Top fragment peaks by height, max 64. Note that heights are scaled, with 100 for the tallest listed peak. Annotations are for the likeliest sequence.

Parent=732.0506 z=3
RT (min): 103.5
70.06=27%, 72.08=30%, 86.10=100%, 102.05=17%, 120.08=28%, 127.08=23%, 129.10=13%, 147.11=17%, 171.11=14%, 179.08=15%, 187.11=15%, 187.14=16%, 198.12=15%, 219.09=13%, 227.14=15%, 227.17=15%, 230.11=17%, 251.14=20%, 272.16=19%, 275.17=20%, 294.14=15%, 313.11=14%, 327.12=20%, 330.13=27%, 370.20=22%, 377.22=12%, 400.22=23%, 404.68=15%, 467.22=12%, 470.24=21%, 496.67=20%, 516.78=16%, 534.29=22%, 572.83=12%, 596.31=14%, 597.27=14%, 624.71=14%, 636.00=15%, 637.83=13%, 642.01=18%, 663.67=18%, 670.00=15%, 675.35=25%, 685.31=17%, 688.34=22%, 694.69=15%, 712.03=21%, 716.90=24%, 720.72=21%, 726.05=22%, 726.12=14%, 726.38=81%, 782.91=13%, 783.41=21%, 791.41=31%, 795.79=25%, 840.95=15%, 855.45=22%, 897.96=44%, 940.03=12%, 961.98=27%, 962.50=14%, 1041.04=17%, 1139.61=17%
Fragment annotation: 86.10: Imm-L/I, 726.38: p-NH3+++, 897.96: y17++, 72.08: Imm-V, 961.98: y18++, 400.22: b4, 726.05: p-H2O+++, 275.17: y3, 272.16: b3, 147.11: y1, 1041.04: y20++, 1139.61: y11, 187.11: y2-NH3, 597.27: b6-NH3, 171.11: b2, 596.31: b6-H2O, 129.10: y1-H2O
Suggested sequence: IGTQDVNDVLTAIDHVIDAGK [probable]
Modifications: none | Molecular formula: C94H156N26O34 | Calculated mass: 2193.1277 Da | Precursor mass error: +1.0 ppm | From protein: Acylamino-acid-releasing enzyme (L484_010277, W9R9J3) | Order taken from the database: D5-L10, T11-D18, A19-G20

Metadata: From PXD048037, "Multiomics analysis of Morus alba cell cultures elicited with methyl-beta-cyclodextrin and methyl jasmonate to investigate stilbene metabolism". Organism(s): Morus alba. Conditions of this sample: material: suspension culture cells; extract: total protein, phenol extraction, tryptic digest. Digestion: trypsin. Acquired on 6550 iFunnel Q-TOF LC/MS with CID.